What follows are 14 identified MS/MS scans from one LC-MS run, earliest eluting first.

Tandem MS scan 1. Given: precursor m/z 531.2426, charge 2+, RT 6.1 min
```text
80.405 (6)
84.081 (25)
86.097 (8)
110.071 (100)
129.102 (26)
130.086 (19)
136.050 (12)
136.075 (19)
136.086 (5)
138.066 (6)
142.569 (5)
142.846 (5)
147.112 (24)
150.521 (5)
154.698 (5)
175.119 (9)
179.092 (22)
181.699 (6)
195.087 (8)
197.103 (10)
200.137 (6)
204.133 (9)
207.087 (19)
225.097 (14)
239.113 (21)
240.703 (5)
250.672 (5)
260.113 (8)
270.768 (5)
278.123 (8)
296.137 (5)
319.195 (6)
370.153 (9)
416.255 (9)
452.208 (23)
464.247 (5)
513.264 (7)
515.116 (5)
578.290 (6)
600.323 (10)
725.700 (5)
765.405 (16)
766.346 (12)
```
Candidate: ASHGMGGPGYK
Match probability: 99%
Modifications: none
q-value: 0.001
From protein: Peptidyl-prolyl cis-trans isomerase (ppiB, A0A0K2GAE0)
Measured neutral mass: 1060.471 Da
Explained peaks: 84.081 is imm. K-NH3, 110.071 is imm. H, 129.102 is y1-H2O, 130.086 is y1-NH3, 136.075 is imm. Y, 147.112 is y1, 195.087 is HG internal, 197.103 is SH-CO internal, 207.087 is SH-H2O internal, 225.097 is SH internal, 278.123 is b3-H2O, 296.137 is b3, 452.208 is y9++, 464.247 is y4, 578.290 is y6, 766.346 is y8

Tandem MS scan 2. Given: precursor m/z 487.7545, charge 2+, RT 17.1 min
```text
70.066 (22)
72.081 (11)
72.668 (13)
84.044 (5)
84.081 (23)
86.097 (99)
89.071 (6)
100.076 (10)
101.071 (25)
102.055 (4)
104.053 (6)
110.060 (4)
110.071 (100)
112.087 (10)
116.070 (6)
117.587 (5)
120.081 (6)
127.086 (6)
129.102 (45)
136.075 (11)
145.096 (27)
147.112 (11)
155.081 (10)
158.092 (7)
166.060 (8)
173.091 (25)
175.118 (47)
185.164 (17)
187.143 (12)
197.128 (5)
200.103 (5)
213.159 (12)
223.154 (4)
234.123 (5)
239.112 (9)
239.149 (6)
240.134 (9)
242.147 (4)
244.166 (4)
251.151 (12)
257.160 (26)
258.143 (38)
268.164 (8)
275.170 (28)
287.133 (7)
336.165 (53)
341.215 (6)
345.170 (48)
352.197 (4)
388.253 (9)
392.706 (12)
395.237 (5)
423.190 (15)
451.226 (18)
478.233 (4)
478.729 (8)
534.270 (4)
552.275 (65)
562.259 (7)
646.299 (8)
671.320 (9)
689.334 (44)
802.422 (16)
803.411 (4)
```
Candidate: ATLHTFER
Match probability: 99%
Modifications: none
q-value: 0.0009
From protein: Putative Cell division protein DivIVA (NITMOv2_0633, A0A0K2G888)
Measured neutral mass: 973.494 Da
Explained peaks: 84.044 is imm. E-H2O, 86.097 is imm. L/I, 102.055 is imm. E, 110.071 is imm. H, 112.087 is imm. R-NH3, 120.081 is imm. F, 145.096 is a2, 155.081 is b2-H2O, 158.092 is y1-NH3, 173.091 is b2, 175.118 is y1, 223.154 is LH-CO internal, 239.112 is HT internal, 251.151 is LH internal, 268.164 is b3-H2O, 287.133 is y2-NH3, 336.165 is y5-H2O++, 345.170 is y5++, 352.197 is TLH internal, 392.706 is y6-H2O++, 451.226 is y3, 534.270 is y4-H2O, 552.275 is y4, 671.320 is y5-H2O, 689.334 is y5, 802.422 is y6

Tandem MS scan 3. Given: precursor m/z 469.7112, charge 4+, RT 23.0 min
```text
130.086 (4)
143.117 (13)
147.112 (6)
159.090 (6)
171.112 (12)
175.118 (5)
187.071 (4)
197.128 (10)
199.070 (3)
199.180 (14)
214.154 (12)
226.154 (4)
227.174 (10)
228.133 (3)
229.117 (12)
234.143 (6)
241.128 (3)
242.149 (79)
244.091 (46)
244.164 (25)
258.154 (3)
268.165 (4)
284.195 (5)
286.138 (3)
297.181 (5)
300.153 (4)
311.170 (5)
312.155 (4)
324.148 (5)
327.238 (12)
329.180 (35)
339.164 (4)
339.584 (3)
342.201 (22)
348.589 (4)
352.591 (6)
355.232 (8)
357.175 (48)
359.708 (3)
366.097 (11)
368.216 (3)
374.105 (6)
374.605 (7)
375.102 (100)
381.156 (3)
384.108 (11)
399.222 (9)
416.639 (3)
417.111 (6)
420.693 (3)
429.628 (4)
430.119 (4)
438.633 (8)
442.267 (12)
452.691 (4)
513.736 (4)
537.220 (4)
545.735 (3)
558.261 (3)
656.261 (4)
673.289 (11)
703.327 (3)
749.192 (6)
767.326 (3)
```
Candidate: TREGNDLWHEM[Oxidation]QESK
Match probability: 90%
Modifications: oxidation on M11
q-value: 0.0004
From protein: ATP synthase subunit beta (atpD, A0A0K2G7Z8)
Measured neutral mass: 1874.816 Da
Explained peaks: 130.086 is y1-NH3, 147.112 is y1, 159.090 is imm. W, 234.143 is y2, 241.128 is b2-NH3, 258.154 is b2, 420.693 is y7-CH4SO++, 452.691 is y7++, 513.736 is y8-CH4SO++, 537.220 is y8-NH3++, 545.735 is y8++, 558.261 is b5, 656.261 is b6-NH3, 673.289 is b6, 703.327 is y6-CH4SO, 767.326 is y6

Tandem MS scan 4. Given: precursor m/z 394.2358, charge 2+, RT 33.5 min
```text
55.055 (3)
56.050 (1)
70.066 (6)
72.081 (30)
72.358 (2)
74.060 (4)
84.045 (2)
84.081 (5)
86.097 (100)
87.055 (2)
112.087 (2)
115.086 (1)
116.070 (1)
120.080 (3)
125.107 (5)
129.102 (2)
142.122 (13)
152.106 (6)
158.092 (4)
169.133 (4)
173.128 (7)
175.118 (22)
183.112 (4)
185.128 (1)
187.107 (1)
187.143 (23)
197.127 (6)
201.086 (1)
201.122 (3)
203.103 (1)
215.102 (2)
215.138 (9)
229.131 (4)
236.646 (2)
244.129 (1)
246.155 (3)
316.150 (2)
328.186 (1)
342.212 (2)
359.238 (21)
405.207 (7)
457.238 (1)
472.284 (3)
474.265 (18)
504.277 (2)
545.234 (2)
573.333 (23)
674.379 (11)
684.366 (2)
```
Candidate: LTVDLAR
Match probability: 99%
Modifications: none
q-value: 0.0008
From protein: 3-isopropylmalate dehydratase small subunit (leuD, A0A0K2GJQ3)
Measured neutral mass: 786.457 Da
Explained peaks: 72.081 is imm. V, 74.060 is imm. T, 86.097 is imm. L/I, 112.087 is imm. R-NH3, 158.092 is y1-NH3, 173.128 is TV-CO internal, 175.118 is y1, 183.112 is TV-H2O internal, 185.128 is LA internal, 187.107 is VD-CO internal, 187.143 is a2, 197.127 is b2-H2O, 201.122 is TV internal, 215.102 is VD internal, 215.138 is b2, 229.131 is y2-NH3, 246.155 is y2, 316.150 is TVD internal, 328.186 is VDL internal, 342.212 is y3-NH3, 359.238 is y3, 457.238 is y4-NH3, 474.265 is y4, 573.333 is y5, 674.379 is y6

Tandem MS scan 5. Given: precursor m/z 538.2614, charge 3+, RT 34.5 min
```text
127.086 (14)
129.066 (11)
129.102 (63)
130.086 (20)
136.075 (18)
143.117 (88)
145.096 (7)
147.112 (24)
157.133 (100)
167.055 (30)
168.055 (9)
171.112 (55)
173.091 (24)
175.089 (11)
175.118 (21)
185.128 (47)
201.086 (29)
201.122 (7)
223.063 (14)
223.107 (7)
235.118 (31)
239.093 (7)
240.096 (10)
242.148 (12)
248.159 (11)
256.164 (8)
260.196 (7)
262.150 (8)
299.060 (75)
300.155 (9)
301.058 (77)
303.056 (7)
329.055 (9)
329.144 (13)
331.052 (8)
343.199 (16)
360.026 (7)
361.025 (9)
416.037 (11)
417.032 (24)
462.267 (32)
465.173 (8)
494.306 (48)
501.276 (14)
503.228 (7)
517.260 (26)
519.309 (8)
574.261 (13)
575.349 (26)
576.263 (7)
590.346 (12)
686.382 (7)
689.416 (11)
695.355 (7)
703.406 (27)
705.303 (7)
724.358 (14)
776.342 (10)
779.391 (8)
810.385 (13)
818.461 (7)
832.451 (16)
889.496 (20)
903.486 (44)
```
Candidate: AMKGGMEALDDPHIK
Match probability: 90%
Modifications: none
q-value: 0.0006
From protein: ATP citrate lyase, alpha subunit (aclA, A0A0K2G940)
Measured neutral mass: 1611.762 Da
Explained peaks: 129.102 is y1-H2O, 130.086 is y1-NH3, 147.112 is y1, 175.089 is a2, 260.196 is y2, 494.306 is y4, 576.263 is b6, 705.303 is b7, 724.358 is y6, 776.342 is b8
Likely interfering peptide: AIAEVATAVTK [z=2] - 185.128 is b2, 248.159 is y2, 256.164 is b3, 519.309 is y5, 590.346 is y6, 689.416 is y7, 818.461 is y8, 889.496 is y9

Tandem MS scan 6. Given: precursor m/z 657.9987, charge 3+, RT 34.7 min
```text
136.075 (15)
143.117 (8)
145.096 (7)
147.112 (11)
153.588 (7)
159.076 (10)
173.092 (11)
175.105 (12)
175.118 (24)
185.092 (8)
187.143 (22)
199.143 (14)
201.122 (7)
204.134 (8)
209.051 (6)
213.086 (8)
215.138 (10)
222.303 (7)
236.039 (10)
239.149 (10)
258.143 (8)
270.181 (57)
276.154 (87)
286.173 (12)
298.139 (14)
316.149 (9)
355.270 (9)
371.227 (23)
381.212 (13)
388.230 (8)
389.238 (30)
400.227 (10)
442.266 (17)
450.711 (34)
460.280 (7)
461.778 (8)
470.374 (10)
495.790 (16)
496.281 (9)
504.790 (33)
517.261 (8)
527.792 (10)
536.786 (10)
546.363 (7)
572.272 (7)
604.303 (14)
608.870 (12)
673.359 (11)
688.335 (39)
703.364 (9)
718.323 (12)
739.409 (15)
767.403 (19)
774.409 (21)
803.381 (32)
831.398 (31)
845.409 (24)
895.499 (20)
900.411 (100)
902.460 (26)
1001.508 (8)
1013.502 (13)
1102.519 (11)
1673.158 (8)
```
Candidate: VREEM[Oxidation]GIKLPDNGENVR
Match probability: 90%
Modifications: oxidation on M5
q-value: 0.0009
From protein: 2-oxoglutarate:ferredoxin oxidoreductase delta subunit (forD, A0A0K2G932)
Measured neutral mass: 1970.974 Da
Explained peaks: 175.118 is y1, 239.149 is b2-NH3, 355.270 is IKL internal, 388.230 is y3, 450.711 is y8++, 527.792 is b9-H2O++, 536.786 is b9++, 688.335 is y6, 718.323 is b6, 767.403 is b7-CH4SO, 831.398 is b7, 895.499 is b8-CH4SO, 900.411 is y8, 1013.502 is y9

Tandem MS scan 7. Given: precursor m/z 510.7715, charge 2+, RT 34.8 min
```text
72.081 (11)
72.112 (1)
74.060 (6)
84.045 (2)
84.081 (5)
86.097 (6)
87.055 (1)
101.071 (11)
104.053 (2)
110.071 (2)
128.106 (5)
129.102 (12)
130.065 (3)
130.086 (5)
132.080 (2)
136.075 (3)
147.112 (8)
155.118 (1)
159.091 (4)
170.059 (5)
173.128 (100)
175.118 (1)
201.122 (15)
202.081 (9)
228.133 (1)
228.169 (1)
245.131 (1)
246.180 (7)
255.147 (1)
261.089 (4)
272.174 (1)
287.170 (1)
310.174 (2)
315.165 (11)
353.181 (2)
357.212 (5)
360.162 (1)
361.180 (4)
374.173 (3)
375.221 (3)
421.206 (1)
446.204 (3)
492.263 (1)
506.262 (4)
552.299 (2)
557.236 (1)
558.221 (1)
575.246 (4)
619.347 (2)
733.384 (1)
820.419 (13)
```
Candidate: TVSNLMEVK
Match probability: 99%
Modifications: none
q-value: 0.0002
From protein: Glutamine--fructose-6-phosphate aminotransferase [isomerizing] (glmS, A0A0K2GGT3)
Measured neutral mass: 1019.528 Da
Explained peaks: 72.081 is imm. V, 74.060 is a1, 84.045 is imm. E-H2O, 84.081 is imm. K-NH3, 86.097 is imm. L/I, 87.055 is imm. N, 104.053 is imm. M, 129.102 is y1-H2O, 130.086 is y1-NH3, 147.112 is y1, 173.128 is a2, 201.122 is b2, 202.081 is SN internal, 228.133 is NL internal, 228.169 is y2-H2O, 245.131 is LM internal, 246.180 is y2, 261.089 is ME internal, 310.174 is y5++, 315.165 is SNL internal, 357.212 is y3-H2O, 374.173 is LME internal, 375.221 is y3, 446.204 is SNLM internal, 506.262 is y4, 619.347 is y5, 733.384 is y6, 820.419 is y7

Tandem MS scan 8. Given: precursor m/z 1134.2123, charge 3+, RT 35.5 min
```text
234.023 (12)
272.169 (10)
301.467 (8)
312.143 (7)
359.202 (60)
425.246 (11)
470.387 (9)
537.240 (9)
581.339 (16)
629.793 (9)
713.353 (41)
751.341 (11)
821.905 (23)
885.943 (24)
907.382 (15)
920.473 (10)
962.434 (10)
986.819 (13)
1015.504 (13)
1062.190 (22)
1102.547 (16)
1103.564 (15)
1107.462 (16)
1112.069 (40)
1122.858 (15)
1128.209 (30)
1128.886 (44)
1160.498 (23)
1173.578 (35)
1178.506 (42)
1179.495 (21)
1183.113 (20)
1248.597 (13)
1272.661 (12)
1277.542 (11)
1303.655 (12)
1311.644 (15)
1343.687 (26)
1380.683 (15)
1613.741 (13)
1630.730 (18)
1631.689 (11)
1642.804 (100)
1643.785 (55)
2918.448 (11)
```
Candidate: ESPEGAAHQEAAPAAGGVKPSDAVASSSKPAADSPR
Match probability: 90%
Modifications: none
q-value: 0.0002
From protein: Cytoskeleton protein RodZ-like C-terminal domain-containing protein (NITMOv2_3687, A0A0K2GGV8)
Measured neutral mass: 3399.615 Da
Explained peaks: 272.169 is y2, 359.202 is y3, 713.353 is y7, 821.905 is y17++, 885.943 is y18++, 907.382 is b9, 1015.504 is y10, 1062.190 is y34+++, 1102.547 is y11, 1103.564 is y24-NH3++, 1107.462 is b11, 1112.069 is y24++, 1128.209 is p-H2O+++, 1160.498 is b12-H2O, 1173.578 is y12, 1178.506 is b12, 1183.113 is y26++, 1272.661 is y13, 1311.644 is y28++, 1343.687 is y14, 1613.741 is b35++, 1630.730 is b18, 1642.804 is y17

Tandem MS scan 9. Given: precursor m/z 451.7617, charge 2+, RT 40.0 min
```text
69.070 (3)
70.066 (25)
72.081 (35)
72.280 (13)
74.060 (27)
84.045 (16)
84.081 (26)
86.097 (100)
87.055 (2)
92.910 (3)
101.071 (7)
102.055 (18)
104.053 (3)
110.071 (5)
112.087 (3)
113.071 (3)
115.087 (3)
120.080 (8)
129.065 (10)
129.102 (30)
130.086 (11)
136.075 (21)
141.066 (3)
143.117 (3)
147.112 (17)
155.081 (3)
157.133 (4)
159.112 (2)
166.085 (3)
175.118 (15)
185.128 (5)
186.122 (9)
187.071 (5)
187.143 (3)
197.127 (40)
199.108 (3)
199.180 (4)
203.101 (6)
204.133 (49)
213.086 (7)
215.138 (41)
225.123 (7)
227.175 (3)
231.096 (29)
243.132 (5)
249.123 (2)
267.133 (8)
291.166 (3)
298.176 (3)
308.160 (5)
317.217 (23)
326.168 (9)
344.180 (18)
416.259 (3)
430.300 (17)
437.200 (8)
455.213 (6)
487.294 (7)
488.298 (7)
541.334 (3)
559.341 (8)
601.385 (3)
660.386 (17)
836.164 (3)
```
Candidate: EITELIGK
Match probability: 99%
Modifications: none
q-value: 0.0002
From protein: cysteine synthase (cysK, A0A0K2GDY0)
Measured neutral mass: 901.509 Da
Explained peaks: 74.060 is imm. T, 84.045 is imm. E-H2O, 84.081 is imm. K-NH3, 86.097 is imm. L/I, 102.055 is a1, 129.102 is y1-H2O, 130.086 is y1-NH3, 147.112 is y1, 186.122 is y2-H2O, 199.180 is LI-CO internal, 203.101 is TE-CO internal, 204.133 is y2, 213.086 is TE-H2O internal, 215.138 is a2, 225.123 is b2-H2O, 227.175 is LI internal, 231.096 is TE internal, 243.132 is b2, 317.217 is y3, 326.168 is b3-H2O, 344.180 is b3, 430.300 is y4, 455.213 is b4-H2O, 541.334 is y5-H2O, 559.341 is y5, 660.386 is y6

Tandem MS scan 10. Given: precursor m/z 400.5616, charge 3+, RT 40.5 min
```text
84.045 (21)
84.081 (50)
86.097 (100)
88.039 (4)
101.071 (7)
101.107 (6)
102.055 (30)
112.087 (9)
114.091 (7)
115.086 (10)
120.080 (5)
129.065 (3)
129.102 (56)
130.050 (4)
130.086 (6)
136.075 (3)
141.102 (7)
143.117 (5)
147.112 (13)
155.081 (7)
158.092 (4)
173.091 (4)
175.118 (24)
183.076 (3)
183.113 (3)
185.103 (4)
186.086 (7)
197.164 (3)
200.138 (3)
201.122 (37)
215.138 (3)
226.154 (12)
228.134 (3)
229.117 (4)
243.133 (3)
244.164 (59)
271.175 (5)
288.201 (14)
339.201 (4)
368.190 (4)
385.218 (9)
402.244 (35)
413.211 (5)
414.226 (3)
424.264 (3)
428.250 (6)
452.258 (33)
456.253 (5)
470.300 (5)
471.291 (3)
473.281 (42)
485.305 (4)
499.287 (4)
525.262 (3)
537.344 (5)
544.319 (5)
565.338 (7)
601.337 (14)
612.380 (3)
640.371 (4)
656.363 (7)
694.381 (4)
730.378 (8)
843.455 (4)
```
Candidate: DLKIEGAANLR
Match probability: 99%
Modifications: none
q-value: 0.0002
From protein: Transcription termination factor Rho (rho, A0A0K2G8R5)
Measured neutral mass: 1198.663 Da
Explained peaks: 84.045 is imm. E-H2O, 84.081 is imm. K-NH3, 86.097 is imm. L/I, 88.039 is a1, 101.071 is GA-CO internal, 101.107 is imm. K, 102.055 is imm. E, 112.087 is imm. R-NH3, 129.065 is GA internal, 158.092 is y1-NH3, 175.118 is y1, 186.086 is AN internal, 200.138 is NL-CO internal, 201.122 is a2, 215.138 is IE-CO internal, 228.134 is NL internal, 229.117 is b2, 243.133 is IE internal, 271.175 is y2-NH3, 288.201 is y2, 339.201 is b3-H2O, 385.218 is y3-NH3, 402.244 is y3, 428.250 is KIEG internal, 456.253 is y4-NH3, 470.300 is b4, 473.281 is y4, 544.319 is y5, 601.337 is y6, 656.363 is b6, 730.378 is y7, 843.455 is y8

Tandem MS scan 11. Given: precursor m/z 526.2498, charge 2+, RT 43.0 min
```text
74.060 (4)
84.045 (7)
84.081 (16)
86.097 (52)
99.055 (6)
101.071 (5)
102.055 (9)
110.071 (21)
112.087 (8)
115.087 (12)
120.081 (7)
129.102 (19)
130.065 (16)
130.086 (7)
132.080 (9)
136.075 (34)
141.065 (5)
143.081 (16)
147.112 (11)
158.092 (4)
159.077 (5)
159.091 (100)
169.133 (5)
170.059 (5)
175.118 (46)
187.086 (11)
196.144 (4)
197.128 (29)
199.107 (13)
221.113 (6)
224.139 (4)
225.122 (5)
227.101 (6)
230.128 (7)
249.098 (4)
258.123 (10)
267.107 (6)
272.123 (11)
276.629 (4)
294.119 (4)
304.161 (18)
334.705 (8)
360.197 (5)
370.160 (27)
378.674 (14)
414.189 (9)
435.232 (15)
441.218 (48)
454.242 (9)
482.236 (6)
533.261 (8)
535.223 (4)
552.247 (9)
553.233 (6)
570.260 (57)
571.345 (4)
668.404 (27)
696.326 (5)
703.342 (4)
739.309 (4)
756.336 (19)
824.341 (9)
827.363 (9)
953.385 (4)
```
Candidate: [Gln->pyro-Glu]-QLAWEHER
Match probability: 99%
Modifications: cyclisation to pyroglutamate on the N-terminus
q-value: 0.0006
From protein: DUF4261 domain-containing protein (NITMOv2_4327, A0A0K2GIA8)
Measured neutral mass: 1050.485 Da
Explained peaks: 84.045 is a1, 86.097 is imm. L/I, 101.071 is imm. Q, 102.055 is imm. E, 110.071 is imm. H, 112.087 is imm. R-NH3, 158.092 is y1-NH3, 159.091 is imm. W, 175.118 is y1, 197.128 is a2, 225.122 is b2, 230.128 is AW-CO internal, 249.098 is EH-H2O internal, 258.123 is AW internal, 267.107 is EH internal, 276.629 is y4-H2O++, 304.161 is y2, 370.160 is y5-NH3++, 378.674 is y5++, 414.189 is y6++, 441.218 is y3, 454.242 is a4, 482.236 is b4, 552.247 is y4-H2O, 553.233 is y4-NH3, 570.260 is y4, 739.309 is y5-NH3, 756.336 is y5

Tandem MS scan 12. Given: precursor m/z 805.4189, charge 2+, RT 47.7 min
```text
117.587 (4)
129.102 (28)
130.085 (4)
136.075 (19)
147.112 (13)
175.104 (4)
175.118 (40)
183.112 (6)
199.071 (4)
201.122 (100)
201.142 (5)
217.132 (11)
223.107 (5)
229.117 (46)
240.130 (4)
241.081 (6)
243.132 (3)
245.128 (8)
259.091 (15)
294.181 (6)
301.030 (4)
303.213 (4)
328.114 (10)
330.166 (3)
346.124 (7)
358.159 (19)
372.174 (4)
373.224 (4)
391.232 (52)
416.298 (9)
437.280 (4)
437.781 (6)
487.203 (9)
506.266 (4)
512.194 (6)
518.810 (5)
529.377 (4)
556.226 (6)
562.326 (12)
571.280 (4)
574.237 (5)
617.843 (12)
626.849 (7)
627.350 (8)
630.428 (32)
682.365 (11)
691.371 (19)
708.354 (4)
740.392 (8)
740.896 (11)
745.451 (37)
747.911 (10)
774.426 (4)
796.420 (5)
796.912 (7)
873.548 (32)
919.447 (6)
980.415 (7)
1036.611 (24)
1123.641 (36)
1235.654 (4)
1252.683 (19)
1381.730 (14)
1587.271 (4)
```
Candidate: DIEESYKDTILKR
Match probability: 99%
Modifications: none
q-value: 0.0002
From protein: Trigger factor (tig, A0A0K2G6S9)
Measured neutral mass: 1608.823 Da
Explained peaks: 136.075 is imm. Y, 175.118 is y1, 201.122 is a2, 229.117 is b2, 241.081 is EE-H2O internal, 243.132 is IE internal, 259.091 is EE internal, 303.213 is y2, 328.114 is EES-H2O internal, 330.166 is a3, 346.124 is EES internal, 358.159 is b3, 372.174 is IEE internal, 416.298 is y3, 437.280 is y7++, 487.203 is b4, 518.810 is y8++, 529.377 is y4, 556.226 is b5-H2O, 562.326 is y9++, 574.237 is b5, 617.843 is y10-H2O++, 626.849 is y10++, 627.350 is y10++ isotope, 630.428 is y5, 682.365 is y11-H2O++, 691.371 is y11++, 745.451 is y6, 747.911 is y12++, 796.420 is p-H2O++, 796.912 is p-NH3++, 873.548 is y7, 980.415 is b8, 1036.611 is y8, 1123.641 is y9, 1235.654 is y10-NH3, 1252.683 is y10, 1381.730 is y11

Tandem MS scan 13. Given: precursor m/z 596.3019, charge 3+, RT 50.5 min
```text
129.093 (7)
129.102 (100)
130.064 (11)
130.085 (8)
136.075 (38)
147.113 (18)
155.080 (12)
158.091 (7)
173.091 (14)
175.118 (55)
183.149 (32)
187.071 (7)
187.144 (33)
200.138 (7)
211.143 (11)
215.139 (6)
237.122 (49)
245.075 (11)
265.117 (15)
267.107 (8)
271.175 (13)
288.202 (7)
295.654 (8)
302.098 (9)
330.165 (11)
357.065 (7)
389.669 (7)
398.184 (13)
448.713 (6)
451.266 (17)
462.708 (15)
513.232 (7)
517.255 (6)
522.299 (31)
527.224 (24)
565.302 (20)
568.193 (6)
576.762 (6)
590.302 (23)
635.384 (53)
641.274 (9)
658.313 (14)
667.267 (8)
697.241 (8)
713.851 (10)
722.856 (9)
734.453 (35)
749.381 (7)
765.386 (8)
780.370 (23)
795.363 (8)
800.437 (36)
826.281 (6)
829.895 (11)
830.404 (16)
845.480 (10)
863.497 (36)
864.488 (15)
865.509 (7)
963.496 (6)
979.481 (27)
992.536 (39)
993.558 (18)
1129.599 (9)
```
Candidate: KVDEGEHEEVLAYLR
Match probability: 99%
Modifications: none
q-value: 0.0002
From protein: CHASE3 domain-containing protein (NITMOv2_4532, A0A0K2GJ01)
Measured neutral mass: 1785.884 Da
Explained peaks: 136.075 is imm. Y, 158.091 is y1-NH3, 175.118 is y1, 187.071 is EG internal, 211.143 is b2-NH3, 245.075 is DE internal, 267.107 is EH internal, 271.175 is y2-NH3, 288.202 is y2, 302.098 is DEG internal, 389.669 is b7-NH3++, 398.184 is b7++, 451.266 is y3, 462.708 is b8++, 522.299 is y4, 527.224 is b9++, 565.302 is y9++, 576.762 is b10++, 590.302 is p-H2O+++, 635.384 is y5, 641.274 is b6-NH3, 658.313 is b6, 713.851 is y12-H2O++, 722.856 is y12++, 734.453 is y6, 780.370 is y13++, 795.363 is b7, 829.895 is y14++, 830.404 is y14++ isotope, 845.480 is y7-H2O, 863.497 is y7, 992.536 is y8, 1129.599 is y9

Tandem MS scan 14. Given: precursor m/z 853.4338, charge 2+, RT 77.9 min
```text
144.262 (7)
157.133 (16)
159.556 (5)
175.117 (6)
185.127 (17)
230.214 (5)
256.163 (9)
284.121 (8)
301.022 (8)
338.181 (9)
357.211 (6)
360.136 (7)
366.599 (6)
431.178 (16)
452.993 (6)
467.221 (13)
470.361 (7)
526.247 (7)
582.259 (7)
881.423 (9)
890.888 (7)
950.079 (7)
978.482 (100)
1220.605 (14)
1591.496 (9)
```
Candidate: ALATEEIPSVIDEYR
Match probability: 99%
Modifications: none
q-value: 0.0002
From protein: N-ethylmaleimide reductase (nemA, A0A0K2G676)
Measured neutral mass: 1704.853 Da
Explained peaks: 157.133 is a2, 175.117 is y1, 185.127 is b2, 256.163 is b3, 338.181 is y2, 357.211 is b4, 360.136 is TEE internal, 467.221 is y3, 881.423 is y7, 978.482 is y8, 1220.605 is y10

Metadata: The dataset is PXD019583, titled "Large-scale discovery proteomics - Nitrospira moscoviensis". Species of origin: Nitrospira moscoviensis. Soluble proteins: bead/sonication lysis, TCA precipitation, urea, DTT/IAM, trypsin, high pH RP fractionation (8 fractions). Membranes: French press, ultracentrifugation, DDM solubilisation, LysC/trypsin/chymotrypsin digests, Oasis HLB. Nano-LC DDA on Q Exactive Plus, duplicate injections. The sample: run type: fraction series; strain: M-1; genome: NZ_CP011801.1; material: cells; medium: NOB mineral salts medium with nitrite; setting: membrane bioreactor, steady state; extract: soluble protein fraction, high pH reversed-phase fractionated; fraction: high pH fraction 3. Enzymatic digestion was performed using trypsin.